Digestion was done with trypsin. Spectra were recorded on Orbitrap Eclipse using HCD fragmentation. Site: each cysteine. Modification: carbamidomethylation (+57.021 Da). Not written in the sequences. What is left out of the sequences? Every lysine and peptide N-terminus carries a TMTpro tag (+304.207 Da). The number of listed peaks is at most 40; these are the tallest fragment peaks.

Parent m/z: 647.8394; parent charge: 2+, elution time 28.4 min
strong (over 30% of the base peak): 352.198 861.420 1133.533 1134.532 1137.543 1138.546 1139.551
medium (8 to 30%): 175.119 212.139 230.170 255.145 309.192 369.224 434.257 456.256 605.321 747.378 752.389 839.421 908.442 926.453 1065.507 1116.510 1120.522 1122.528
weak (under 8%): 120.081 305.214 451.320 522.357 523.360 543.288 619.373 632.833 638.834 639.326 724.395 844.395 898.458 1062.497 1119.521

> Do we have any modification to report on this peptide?
The answer is no.

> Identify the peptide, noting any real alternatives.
{"ENGFSSPPR": "99%"}

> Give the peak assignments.
120.081 (F immonium) | 175.119 (y1) | 255.145 (y2-NH3) | 305.214 (whole tag) | 352.198 (y3-NH3) | 369.224 (y3) | 434.257 (b1) | 456.256 (y4) | 543.288 (y5) | 605.321 (b3) | 638.834 (p-H2O++) | 639.326 (p-NH3++) | 724.395 (a4) | 747.378 (y7) | 752.389 (b4) | 839.421 (b5) | 844.395 (y8-NH3) | 861.420 (y8) | 898.458 (a6) | 908.442 (b6-H2O) | 926.453 (b6)

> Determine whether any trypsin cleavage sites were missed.
No site was missed.

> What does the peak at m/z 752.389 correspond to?
At m/z 752.389 the ion is b4, which denotes the first 4 residues (ENGF), charge 1+.